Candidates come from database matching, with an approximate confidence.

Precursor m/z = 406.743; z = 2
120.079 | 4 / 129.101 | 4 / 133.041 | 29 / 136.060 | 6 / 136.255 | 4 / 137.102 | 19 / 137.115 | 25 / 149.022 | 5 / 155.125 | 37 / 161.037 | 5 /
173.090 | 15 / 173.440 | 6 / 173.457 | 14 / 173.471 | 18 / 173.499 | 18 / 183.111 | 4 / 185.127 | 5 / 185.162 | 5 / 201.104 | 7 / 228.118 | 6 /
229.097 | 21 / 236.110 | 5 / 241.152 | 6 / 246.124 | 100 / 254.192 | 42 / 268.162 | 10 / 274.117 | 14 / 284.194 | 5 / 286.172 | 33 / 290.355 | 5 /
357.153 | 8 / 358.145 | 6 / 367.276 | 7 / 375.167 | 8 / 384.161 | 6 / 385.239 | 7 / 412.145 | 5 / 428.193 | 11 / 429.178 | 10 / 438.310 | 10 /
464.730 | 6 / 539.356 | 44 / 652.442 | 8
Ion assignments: y1 +K(+8) = 155.13 | y2 +V = 254.19 | y3 +I = 367.28 | y4 +A = 438.31 | y5 +T = 539.36 | y6 +L = 652.44 | b2 +C(cam)L = 274.12 | b3 +T = 375.17 | y1-H2O = 137.12 | b3-H2O = 357.15 | b4-H2O = 428.19 | a1 = 133.04 | a2 = 246.12 | internal-TA = 173.09 | internal-AI = 185.13 | internal-LTA-H2O = 268.16 | internal-AIV = 284.19 | internal-LTA = 286.17 | internal-TAIV = 385.24
Assignment: C(cam)LTAIVK(+8)
Posterior probability: 99%
Alternative assignments: nothing close
Calculated mass: 811.4717 Da
Matched intensity: 68%
Observed mass: 811.471 Da
Residues the ladder does not order: none

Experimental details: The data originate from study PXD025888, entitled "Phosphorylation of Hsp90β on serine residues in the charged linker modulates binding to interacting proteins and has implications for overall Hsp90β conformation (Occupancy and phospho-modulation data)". The sample comes from Homo sapiens. Instrument used: Orbitrap Fusion.